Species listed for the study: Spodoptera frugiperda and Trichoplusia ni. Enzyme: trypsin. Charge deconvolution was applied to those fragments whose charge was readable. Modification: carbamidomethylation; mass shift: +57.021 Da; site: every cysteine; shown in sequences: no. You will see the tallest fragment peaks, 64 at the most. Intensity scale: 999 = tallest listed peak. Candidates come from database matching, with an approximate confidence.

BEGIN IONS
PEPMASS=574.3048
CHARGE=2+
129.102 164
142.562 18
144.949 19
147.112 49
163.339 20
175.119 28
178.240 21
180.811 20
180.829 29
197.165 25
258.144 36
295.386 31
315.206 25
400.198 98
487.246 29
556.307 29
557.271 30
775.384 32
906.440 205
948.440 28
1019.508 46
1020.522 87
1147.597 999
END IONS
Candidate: KLMEQLEEK (confidence 99%)
PTMs: none
Molecular formula: C49H86N12O17S
Calculated monoisotopic mass: 1146.5955 Da
Mass error: -0.4 ppm
Share of listed intensity explained: 74%
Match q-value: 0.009
Stretches of unproven order: E4-E8
Fragment annotation: 129.102 = y1-H2O; 147.112 = y1; 258.144 = y2-H2O; 775.384 = y6; 906.440 = y7; 1019.508 = y8; 1147.597 = precursor